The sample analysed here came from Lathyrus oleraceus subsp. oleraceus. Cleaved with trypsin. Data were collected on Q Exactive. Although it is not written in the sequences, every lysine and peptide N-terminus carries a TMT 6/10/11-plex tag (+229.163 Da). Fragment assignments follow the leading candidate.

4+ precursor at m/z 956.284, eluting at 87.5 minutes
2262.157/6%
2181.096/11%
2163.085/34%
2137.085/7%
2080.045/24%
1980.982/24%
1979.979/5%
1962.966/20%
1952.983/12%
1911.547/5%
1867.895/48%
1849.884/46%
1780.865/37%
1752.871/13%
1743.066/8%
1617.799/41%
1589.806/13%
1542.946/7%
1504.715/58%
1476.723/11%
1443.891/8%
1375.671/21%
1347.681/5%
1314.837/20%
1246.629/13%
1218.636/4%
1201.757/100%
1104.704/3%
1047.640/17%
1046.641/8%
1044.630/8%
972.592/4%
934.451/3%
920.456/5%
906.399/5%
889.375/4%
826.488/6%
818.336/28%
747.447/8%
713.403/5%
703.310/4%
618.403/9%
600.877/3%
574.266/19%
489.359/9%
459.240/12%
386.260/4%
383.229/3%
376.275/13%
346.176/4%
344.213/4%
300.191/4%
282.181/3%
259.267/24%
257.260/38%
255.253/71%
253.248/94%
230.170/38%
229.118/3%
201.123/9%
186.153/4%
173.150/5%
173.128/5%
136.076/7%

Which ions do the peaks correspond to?
* 1201.757 = y6
* 1504.715 = b9
* 1867.895 = b12
* 1849.884 = b12-H2O
* 1617.799 = b10
* 230.170 = tag ion
* 1780.865 = b11
* 2163.085 = b15-H2O
* 818.336 = b5
* 1980.982 = b13
* 2080.045 = b14
* 1375.671 = b8
* 1314.837 = y7
* 1962.966 = b13-H2O
* 574.266 = b3
* 376.275 = y1
* 1589.806 = a10
* 1752.871 = a11
* 1246.629 = b7
* 459.240 = b2
* 1952.983 = a13
* 1476.723 = a9
* 2181.096 = b15
* 489.359 = y2
* 618.403 = y3
* 201.123 = internal-SL
* 1743.066 = y11
* 1443.891 = y8
* 747.447 = y4
* 1542.946 = y9
* 136.076 = Imm-Y
* 826.488 = internal-PKEEL
* 2262.157 = b16-H2O
* 1911.547 = parent²⁺
* 713.403 = internal-PKEE
* 1347.681 = a8
* 173.128 = internal-SL-CO
* 300.191 = internal-SLV
* 889.375 = b6
* 344.213 = b1
* 1218.636 = a7
* 703.310 = b4
* 229.118 = internal-VE
* 934.451 = b12²⁺
* 282.181 = internal-SLV-H2O
* 1104.704 = y5

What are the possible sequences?
NDDEDAKEELYSLVTVVEIPKEELK, probability 99%

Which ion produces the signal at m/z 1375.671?
The peak at m/z 1375.671 comes from b8, that is, the first 8 residues (NDDEDAKE), charge 1+.

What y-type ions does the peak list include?
y1, y2, y3, y4, y5, y6, y7, y8, y9 and y11.

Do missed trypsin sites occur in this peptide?
The missed-cleavage count is 2, with no cut after K7 and K21.

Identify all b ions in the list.
b1, b2, b3, b4, b5, b6, b7, b8, b9, b10, b11, b12, b13, b14 and b15.